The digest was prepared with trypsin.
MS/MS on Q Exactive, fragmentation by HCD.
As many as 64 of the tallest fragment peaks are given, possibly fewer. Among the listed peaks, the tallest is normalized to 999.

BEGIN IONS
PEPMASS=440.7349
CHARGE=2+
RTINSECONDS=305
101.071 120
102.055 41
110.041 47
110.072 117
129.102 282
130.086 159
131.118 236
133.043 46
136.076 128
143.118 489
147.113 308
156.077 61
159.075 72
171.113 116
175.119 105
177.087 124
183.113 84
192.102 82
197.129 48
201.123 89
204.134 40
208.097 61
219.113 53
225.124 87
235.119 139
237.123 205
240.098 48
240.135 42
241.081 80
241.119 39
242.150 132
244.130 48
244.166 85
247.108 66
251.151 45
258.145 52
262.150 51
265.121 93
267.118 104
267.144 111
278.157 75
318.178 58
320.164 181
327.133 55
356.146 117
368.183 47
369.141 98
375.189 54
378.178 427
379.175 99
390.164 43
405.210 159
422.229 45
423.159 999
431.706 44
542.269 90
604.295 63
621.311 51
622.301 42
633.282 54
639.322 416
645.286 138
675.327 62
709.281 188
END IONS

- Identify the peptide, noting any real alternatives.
  LQPHSNGK - very high

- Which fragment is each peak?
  {"y6+": 639.322, "y1+": 147.113, "y1-H2O+": 129.102, "y6++": 320.164, "y4+": 405.210, "y1-NH3+": 130.086, "b2+": 242.150, "imm(Q)": 101.071, "imm(H)": 110.072, "y5+": 542.269, "b2-NH3+": 225.124, "y3+": 318.178, "y7-H2O++": 375.189, "y6-H2O+": 621.311, "y6-NH3+": 622.301, "y2+": 204.134}

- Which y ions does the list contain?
  y1, y2, y3, y4, y5 and y6.

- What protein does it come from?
  Mevalonate kinase (MVK, Q03426, Homo sapiens), residues 41 to 48.